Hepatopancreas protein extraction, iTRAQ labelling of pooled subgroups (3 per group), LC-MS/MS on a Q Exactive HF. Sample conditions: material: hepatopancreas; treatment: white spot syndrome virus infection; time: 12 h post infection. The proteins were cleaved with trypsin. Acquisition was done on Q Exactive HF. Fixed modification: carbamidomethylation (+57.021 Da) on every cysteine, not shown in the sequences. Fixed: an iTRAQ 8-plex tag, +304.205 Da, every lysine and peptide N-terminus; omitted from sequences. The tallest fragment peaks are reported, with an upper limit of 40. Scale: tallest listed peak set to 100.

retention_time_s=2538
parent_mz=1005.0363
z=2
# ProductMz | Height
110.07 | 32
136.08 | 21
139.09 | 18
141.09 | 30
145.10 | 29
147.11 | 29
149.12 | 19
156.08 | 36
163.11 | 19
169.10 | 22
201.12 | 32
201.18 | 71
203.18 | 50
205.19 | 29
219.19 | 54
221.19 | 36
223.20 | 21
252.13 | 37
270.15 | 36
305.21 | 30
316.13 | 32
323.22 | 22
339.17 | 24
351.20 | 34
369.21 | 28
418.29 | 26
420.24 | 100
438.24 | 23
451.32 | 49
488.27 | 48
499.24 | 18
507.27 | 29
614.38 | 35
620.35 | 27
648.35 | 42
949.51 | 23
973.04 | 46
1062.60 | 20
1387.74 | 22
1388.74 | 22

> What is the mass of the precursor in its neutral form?
Using (m/z − 1.00728) × 2, the mass is 2008.058 Da.

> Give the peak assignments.
136.08: Y immonium; 420.24: b1; 451.32: y1; 614.38: y2; 620.35: a3; 648.35: b3; 949.51: b6; 973.04: prec-CH4SO++; 1062.60: b7

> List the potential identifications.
{"DLDSTILAM[+15.9949]DYK": "99%"}

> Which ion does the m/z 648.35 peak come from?
m/z 648.35 is labelled b3, which refers to the first 3 residues (DLD), charge 1+.

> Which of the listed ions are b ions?
b1, b3, b6 and b7.